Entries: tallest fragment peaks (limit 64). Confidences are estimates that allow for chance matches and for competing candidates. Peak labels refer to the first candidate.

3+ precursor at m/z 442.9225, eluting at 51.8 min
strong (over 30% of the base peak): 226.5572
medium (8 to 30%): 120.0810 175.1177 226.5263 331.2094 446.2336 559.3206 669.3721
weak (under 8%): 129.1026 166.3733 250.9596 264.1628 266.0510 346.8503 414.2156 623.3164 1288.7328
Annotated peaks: 175.1177 y1 +R, 331.2094 y3 +GV, 446.2336 y4 +D, 559.3206 y5 +I, 414.2156 b3 +LYH, 669.3721 b6 +ALA
Ranked matches:
- LYHALAVIDGVR (prob. 0.99)
Modified residues: none; Molecular formula: C61H99N17O16; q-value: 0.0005; From protein: Uncharacterized protein (FOMPIDRAFT_110935, S8EY12); Location: 137-148; Measured neutral mass: 1325.746 Da; Stretches of unproven order: L1-H3, A4-A6, G10-V11

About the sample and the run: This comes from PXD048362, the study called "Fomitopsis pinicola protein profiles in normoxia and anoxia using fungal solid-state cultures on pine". Taxonomy: Fomitopsis pinicola. The proteins had been digested by trypsin. Acquired on Orbitrap Exploris 480.